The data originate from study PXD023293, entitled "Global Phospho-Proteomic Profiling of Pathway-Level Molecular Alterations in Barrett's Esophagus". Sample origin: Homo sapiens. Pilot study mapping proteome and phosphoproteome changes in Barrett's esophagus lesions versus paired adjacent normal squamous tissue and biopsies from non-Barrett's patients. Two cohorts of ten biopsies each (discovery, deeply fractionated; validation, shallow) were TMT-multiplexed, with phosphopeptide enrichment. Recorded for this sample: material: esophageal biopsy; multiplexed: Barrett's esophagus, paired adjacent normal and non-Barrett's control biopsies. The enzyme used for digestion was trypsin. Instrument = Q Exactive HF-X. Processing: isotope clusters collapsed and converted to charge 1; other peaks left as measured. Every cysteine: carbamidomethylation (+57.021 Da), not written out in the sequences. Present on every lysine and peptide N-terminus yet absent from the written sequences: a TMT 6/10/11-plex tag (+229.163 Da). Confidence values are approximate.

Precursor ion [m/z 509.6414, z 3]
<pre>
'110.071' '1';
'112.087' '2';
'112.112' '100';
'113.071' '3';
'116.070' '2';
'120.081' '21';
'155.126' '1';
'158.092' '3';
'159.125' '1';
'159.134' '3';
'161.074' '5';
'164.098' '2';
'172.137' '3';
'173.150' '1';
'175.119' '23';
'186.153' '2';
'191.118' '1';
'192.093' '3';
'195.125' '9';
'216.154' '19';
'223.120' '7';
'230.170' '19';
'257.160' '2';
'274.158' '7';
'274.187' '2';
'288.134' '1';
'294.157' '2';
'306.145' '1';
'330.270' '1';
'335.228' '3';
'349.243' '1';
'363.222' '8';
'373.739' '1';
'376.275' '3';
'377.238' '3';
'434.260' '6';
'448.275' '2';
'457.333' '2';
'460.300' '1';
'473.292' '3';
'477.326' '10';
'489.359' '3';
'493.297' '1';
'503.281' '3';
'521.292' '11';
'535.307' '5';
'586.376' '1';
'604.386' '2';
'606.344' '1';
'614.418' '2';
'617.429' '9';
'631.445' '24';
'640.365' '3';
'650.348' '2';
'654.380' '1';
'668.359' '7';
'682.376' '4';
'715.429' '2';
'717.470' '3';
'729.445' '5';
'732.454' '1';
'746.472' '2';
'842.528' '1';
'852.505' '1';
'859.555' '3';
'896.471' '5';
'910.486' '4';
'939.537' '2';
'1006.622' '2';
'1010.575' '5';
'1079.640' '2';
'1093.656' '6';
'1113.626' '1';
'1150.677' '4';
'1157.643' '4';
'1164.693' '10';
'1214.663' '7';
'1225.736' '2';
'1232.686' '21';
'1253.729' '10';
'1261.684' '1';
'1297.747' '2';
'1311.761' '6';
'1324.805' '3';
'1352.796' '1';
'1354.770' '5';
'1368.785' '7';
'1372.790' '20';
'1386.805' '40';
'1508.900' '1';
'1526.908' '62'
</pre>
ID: FAGYIDKVR
Estimated confidence: 99%
Explained intensity: 35%
Backbone bonds with an ion: 7 of 8
Protein match: Neurofilament heavy polypeptide (NEFH, P12036)
Residues: 108-116
Organism: Homo sapiens
Identified fragments:
- y1, 175.119
- y2, 274.187
- y3, 631.445
- y4, 746.472
- y4^2+, 373.739
- y5, 859.555
- y7, 1079.640
- y8, 1150.677
- b1, 377.238
- b2, 448.275
- b4, 668.359
- b6, 896.471
- b7, 1253.729
- b8, 1352.796
- y1-NH3, 158.092
- y2-NH3, 257.160
- y3-NH3, 614.418
- y4-NH3, 729.445
- y5-NH3, 842.528
- b4-H2O, 650.348
- a1, 349.243
- a4, 640.365
- a7, 1225.736
- a8, 1324.805
- p, 1526.908
- int(IDK), 586.376
- Imm-R-NH3, 112.087
- Imm-F, 120.081
- cleaved tag, 230.170